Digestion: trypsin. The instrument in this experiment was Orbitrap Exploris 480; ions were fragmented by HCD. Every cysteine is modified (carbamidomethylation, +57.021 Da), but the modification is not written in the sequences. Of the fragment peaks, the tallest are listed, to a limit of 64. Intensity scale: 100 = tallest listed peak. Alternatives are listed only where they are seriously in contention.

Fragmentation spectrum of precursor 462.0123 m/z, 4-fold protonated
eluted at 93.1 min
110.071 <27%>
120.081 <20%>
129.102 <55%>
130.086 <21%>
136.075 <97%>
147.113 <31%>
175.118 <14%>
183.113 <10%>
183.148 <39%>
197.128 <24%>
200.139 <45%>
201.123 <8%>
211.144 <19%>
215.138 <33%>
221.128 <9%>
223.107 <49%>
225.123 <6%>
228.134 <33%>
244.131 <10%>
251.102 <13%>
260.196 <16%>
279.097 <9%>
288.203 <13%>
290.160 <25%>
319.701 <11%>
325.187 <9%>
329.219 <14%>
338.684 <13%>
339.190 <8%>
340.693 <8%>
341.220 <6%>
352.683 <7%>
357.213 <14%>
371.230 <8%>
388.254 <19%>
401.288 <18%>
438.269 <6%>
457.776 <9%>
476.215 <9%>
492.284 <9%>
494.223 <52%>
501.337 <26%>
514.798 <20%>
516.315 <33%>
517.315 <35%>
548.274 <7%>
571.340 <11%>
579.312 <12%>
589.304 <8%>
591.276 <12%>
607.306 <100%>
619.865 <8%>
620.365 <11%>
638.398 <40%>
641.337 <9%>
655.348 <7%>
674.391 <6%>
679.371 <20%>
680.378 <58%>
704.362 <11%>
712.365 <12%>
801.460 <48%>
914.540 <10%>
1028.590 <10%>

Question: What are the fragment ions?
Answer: 110.071 = immonium H, 129.102 = y1-H2O, 130.086 = y1-NH3, 136.075 = immonium Y, 147.113 = y1, 183.148 = internal LP-CO, 200.139 = internal LN-CO, 211.144 = internal LP, 223.107 = a2, 228.134 = internal LN, 251.102 = b2, 260.196 = y2, 319.701 = y5++, 325.187 = internal PLN, 352.683 = b6++, 357.213 = internal KDL, 371.230 = y3-NH3, 388.254 = y3, 438.269 = internal LPLN, 457.776 = y7++, 476.215 = b4-H2O, 494.223 = b4, 501.337 = y4, 514.798 = y8++, 571.340 = y9++, 579.312 = a5, 607.306 = b5, 619.865 = y10++, 620.365 = y10++ 13C, 638.398 = y5, 704.362 = b6, 801.460 = y6, 914.540 = y7, 1028.590 = y8

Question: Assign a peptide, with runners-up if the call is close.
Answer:
1. SYKDLPLNLYHIQLK [confident, 99%]

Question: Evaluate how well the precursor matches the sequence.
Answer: Error +0.3 ppm vs. calculated m/z 462.0122.